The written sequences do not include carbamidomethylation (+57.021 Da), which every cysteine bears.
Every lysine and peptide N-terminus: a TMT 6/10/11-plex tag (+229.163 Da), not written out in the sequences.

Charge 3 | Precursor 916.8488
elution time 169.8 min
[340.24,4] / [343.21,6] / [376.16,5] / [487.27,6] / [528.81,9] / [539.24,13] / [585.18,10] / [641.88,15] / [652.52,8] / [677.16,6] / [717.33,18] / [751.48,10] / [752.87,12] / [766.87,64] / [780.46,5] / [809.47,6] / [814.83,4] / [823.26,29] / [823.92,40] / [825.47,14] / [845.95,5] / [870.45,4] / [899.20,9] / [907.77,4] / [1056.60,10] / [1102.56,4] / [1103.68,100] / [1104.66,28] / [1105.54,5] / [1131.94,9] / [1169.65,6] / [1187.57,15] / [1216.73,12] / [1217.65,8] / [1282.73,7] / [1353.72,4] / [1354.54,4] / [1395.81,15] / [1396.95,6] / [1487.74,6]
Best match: AADTEPLEILLHIPLLCEDK, almost certain, 99%
Mass error: +2.2 ppm
Bond coverage: 10 of 19
Taxon: Paratrimastix pyriformis
Observed mass: 2747.525 Da
Specificity: one end was not made by the enzyme
Residues whose order the peaks leave open: A1-D3, T4-E5, P6-E8, P14-L16, C17-D19
Interpreted peaks:
* 376.16 = y1 +K
* 780.46 = y4 +CED
* 1103.68 = y7 +PLL
* 1216.73 = y8 +I
* 1353.72 = y9 +H
* 1131.94 = y17^2+
* 487.27 = b3 +AAD
* 717.33 = b5 +TE
* 1056.60 = b8 +PLE
* 528.81 = b8^2+
* 1169.65 = b9 +I
* 1282.73 = b10 +L
* 641.88 = b10^2+
* 1395.81 = b11 +L
* 766.87 = b12^2+ +H
* 823.92 = b13^2+ +I
* 1187.57 = b19^2+
* 1104.66 = y7 13C
* 1217.65 = y8 13C
* 1396.95 = b11 13C

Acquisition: Source species: Paratrimastix pyriformis. Sample details: material: cells; tmt channels: differential centrifugation subcellular fractions (LOPIT). Protein digestion was performed with trypsin. Acquisition: CID on Orbitrap Fusion. Fragment tolerance: 0.5 m/z.